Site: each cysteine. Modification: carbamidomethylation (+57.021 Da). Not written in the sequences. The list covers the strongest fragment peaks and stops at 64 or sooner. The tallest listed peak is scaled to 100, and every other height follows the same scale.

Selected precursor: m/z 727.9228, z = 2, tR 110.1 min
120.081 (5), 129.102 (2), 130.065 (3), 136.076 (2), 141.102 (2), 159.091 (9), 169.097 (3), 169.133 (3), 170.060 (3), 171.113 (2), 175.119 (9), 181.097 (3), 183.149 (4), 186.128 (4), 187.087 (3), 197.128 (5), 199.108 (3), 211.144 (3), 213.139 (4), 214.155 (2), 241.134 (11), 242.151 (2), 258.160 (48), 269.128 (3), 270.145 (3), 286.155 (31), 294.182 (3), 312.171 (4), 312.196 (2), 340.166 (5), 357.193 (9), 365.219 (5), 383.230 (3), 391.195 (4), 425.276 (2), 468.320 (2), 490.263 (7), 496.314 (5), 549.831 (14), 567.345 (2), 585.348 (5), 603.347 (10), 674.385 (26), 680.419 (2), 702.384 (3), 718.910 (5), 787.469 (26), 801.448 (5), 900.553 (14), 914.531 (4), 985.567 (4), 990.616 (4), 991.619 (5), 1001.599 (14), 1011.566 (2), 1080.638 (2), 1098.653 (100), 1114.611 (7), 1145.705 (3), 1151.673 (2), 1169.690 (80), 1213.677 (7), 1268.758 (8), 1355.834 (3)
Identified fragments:
| m/z | ion |
|---|---|
| 175.12 | y1 +R |
| 391.20 | y3 +TD |
| 490.26 | y4 +V |
| 603.35 | y5 +L |
| 674.39 | y6 +A |
| 787.47 | y7 +L |
| 900.55 | y8 +L |
| 1001.60 | y9 +T |
| 1098.65 | y10 +P |
| 549.83 | y10++ |
| 1169.69 | y11 +A |
| 585.35 | y11++ |
| 1268.76 | y12 +V |
| 286.16 | b2 +WV |
| 357.19 | b3 +A |
| 1080.64 | y10-H2O |
| 1151.67 | y11-H2O |
| 258.16 | a2 |
| 141.10 | internal AP-CO |
| 169.10 | internal AP |
| 171.11 | internal VA |
| 181.10 | internal PT-H2O |
| 199.11 | internal PT |
| 270.15 | internal APT |
| 383.23 | internal APTL |
| 425.28 | internal PTLL |
| 496.31 | internal PTLLA |
| 159.09 | immonium W |
Top candidate: WVAPTLLALVTDR
ID confidence: near certain
Modified residues: none | Precursor mass error: +1.2 ppm | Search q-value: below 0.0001 | Source protein: Clathrin heavy chain (TGME49_290950, S8G8J0) | Protein positions: 130-142 | Protein's organism: Toxoplasma gondii | Order not shown by the fragments: T11-D12

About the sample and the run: The sample was sourced from Toxoplasma gondii ME49. Experimental condition: strain: ME49; extract: in-gel tryptic digest. The digestion used trypsin. Mass spectrometer: Orbitrap Eclipse.